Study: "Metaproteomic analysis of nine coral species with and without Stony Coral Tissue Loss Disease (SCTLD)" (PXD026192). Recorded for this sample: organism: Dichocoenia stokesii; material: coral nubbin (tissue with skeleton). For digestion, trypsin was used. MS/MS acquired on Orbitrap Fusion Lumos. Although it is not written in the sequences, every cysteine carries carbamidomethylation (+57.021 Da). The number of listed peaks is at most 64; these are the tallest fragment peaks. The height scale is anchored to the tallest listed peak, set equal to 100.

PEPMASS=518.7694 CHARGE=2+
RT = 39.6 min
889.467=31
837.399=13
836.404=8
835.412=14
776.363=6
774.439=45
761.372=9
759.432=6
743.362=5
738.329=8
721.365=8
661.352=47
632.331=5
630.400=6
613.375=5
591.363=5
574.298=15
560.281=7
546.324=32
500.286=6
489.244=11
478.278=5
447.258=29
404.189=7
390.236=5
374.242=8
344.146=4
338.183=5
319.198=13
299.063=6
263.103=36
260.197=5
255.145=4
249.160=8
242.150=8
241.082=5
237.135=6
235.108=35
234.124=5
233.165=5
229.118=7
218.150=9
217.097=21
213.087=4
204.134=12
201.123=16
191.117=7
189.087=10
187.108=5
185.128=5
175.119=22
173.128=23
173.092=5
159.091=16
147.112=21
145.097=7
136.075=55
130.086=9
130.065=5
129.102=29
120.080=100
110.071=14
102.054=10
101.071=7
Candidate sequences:
1. FDLDVGATAK: confident
Elemental formula: C46H73N11O16; Calculated monoisotopic mass: 1035.5237 Da; Precursor error: +0.6 ppm; Share of listed intensity explained: 53%; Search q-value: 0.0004; Residues the ladder does not order: none
Marked peaks: 147.112 [y(1)], 218.150 [y(2)], 319.198 [y(3)], 390.236 [y(4)], 447.258 [y(5)], 546.324 [y(6)], 661.352 [y(7)], 774.439 [y(8)], 889.467 [y(9)], 263.103 [b(2)], 129.102 [y(1)-H2O], 130.086 [y(1)-NH3], 201.123 [y(2)-NH3], 235.108 [a(2)], 145.097 [internal-AT-CO], 173.092 [internal-AT], 229.118 [internal-DL], 344.146 [internal-DLD], 120.080 [imm F]